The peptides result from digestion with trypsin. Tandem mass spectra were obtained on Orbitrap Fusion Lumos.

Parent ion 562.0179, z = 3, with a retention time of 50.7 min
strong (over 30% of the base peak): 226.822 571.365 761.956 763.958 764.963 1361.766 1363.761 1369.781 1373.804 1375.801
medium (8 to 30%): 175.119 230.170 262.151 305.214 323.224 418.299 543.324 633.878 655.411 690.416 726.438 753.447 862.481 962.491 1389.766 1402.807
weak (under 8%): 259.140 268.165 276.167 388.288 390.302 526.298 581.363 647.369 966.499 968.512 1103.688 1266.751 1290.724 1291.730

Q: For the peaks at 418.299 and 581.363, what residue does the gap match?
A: Difference 163.064, in line with tyrosine (Y) (residue mass 163.063).

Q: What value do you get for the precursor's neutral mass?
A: It is 1683.032 Da, since (m/z − 1.00728) × 3 gives that value.

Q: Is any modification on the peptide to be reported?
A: Yes. Modification entry: a TMTpro tag on the N-terminus and a TMTpro tag on K4.

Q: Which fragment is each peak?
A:
175.119 y1
259.140 y2-NH3
268.165 internal PAV
276.167 y2
305.214 intact tag
390.302 a1
418.299 b1
526.298 y5-NH3
543.324 y5
571.365 b4^2+
581.363 b2
633.878 y8^2+
655.411 b6^2+
1103.688 y7
1266.751 y8

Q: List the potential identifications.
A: (tmtpro)-LYQK(tmtpro)PAVTR
Assignment confidence: confident, 99%
Other possibilities: none found

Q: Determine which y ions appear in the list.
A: y1, y2, y5, y7 and y8.

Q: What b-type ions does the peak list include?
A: b1, b2, b4 and b6.

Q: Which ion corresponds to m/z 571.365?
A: mz=571.365; ion=b4^2+; description=the first 4 residues (LYQK), charge 2+

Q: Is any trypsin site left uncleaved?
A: Zero missed sites.